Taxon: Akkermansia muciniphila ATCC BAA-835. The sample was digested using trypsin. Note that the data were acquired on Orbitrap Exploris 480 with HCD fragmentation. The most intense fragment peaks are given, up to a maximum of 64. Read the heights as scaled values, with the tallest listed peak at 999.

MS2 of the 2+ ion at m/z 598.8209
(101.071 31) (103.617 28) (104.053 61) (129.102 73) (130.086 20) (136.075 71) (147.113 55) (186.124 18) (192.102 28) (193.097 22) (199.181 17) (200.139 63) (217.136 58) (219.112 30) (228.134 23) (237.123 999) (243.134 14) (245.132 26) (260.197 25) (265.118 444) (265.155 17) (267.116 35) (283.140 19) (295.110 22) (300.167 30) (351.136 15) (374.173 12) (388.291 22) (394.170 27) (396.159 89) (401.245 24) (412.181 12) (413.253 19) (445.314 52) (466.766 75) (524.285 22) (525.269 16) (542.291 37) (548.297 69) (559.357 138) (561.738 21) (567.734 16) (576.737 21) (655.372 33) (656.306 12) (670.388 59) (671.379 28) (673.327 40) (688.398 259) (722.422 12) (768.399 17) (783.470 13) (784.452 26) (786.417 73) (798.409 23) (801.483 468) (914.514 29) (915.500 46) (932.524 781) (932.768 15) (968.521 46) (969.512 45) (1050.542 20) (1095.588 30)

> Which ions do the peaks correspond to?
ion	m/z
y1	147.113
y2	260.197
y3	388.291
y4	445.314
y5	559.357
y6	688.398
y7	801.483
y7^2	401.245
y8	932.524
y8^2	466.766
y9	1095.588
y9^2	548.297
b2	265.118
b3	396.159
y1-H2O	129.102
y1-NH3	130.086
y6-H2O	670.388
y7-H2O	783.470
y7-NH3	784.452
y8-H2O	914.514
y8-NH3	915.500
a2	237.123
internal-GK	186.124
internal-ML-CO	217.136
internal-LE	243.134
internal-ML	245.132
internal-YM-CO	267.116
internal-YM	295.110
internal-NGK	300.167
internal-MLE	374.173
internal-NGKL	413.253
imm. M	104.053
imm. Y	136.075

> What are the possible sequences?
TYMLENGKLK
ID confidence: high
Other contenders: none close

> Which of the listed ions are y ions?
y1, y2, y3, y4, y5, y6, y7, y8 and y9.

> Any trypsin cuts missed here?
missed=1; after K8.